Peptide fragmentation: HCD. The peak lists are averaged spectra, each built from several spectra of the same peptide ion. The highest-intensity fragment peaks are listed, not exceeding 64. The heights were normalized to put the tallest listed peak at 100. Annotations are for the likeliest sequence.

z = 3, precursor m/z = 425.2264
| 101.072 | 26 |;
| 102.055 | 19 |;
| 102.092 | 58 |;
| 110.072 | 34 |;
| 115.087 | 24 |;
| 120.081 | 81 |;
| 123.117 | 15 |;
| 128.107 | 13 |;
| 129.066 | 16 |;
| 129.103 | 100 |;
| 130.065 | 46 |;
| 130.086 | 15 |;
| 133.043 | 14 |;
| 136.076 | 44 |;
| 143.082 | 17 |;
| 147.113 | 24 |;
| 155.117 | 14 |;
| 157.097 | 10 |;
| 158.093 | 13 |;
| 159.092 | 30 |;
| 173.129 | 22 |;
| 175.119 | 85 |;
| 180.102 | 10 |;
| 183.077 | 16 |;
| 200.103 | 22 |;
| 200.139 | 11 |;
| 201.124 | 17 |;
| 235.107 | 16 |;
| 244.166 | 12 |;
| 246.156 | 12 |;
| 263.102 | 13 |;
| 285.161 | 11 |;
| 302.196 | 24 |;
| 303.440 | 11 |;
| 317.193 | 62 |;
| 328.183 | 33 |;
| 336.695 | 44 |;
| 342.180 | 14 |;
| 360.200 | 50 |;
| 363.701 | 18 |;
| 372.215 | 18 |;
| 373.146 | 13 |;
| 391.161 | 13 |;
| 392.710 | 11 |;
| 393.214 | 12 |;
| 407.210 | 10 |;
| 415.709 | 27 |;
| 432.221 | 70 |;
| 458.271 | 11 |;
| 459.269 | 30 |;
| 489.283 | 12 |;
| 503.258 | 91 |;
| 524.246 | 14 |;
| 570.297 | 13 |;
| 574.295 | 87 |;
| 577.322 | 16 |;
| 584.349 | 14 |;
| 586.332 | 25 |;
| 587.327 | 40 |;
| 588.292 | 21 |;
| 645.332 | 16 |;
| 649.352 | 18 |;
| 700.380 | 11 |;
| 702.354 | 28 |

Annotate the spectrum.
175.119 -> y1 +R, 246.156 -> y2 +A, 317.193 -> y3 +A, 432.221 -> y4 +D, 503.258 -> y5 +A, 574.295 -> y6 +A, 645.332 -> y7 +A, 200.139 -> b2 +KA, 700.380 -> b6, 158.093 -> y1-17, 342.180 -> b6-17^2, 373.146 -> int(DWA), 159.092 -> Imm-W

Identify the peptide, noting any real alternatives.
- KAKDWAAADAAR | firm, 99%